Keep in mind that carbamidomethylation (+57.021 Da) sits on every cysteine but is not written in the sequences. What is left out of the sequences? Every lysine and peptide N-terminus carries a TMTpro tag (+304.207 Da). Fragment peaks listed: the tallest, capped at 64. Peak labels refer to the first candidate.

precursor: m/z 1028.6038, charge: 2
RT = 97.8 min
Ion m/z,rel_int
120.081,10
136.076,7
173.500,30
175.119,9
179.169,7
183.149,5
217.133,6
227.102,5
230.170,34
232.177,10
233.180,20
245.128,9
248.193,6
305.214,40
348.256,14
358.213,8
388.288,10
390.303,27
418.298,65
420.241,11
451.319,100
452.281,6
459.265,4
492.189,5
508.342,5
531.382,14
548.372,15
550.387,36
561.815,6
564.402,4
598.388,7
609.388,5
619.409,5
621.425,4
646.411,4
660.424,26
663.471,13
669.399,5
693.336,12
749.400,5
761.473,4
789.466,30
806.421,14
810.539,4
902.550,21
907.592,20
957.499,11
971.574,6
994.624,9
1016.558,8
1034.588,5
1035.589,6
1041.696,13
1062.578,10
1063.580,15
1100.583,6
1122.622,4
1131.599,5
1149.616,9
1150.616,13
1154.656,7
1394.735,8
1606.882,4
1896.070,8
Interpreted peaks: 451.32 is y1+; 418.30 is b1+; 305.21 is whole tag; 550.39 is y2+; 789.47 is b4+; 390.30 is a1+; 660.42 is b3+; 902.55 is b5+; 907.59 is y5+; 531.38 is b2+; 1150.62 is b7+ 13C; 663.47 is y3+; 1062.58 is b6+; 120.08 is imm. F; 245.13 is internal PF; 1149.62 is b7+; 994.62 is y6+; 358.21 is internal PFI; 1154.66 is y7+; 217.13 is internal PF-CO; 1035.59 is a6+ 13C; 1131.60 is b7-H2O+; 1034.59 is a6+; 492.19 is internal CSPF; 761.47 is a4+; 810.54 is y4+
Peptide: ILEELCSPFIVK (0.99)
Chemical formula: C83[13C]14H160N16[15N]4O25S | Calculated monoisotopic mass: 2055.1935 Da | Precursor mass error: -0.2 ppm | Intensity explained: 59% | Bond coverage: 11 of 11 | Protein: cGMP-dependent protein kinase 2 (Prkg2, Q64595) | Residues: 504-515 | Organism: Rattus norvegicus

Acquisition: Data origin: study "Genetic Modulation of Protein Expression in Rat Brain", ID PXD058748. Organism of origin: Rattus norvegicus. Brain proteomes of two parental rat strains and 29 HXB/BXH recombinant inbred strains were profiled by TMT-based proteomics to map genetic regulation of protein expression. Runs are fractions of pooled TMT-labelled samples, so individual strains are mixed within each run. Recorded for this sample: material: whole brain. Peptides were produced with trypsin as the protease. Fragmentation: HCD; instrument: Orbitrap Fusion.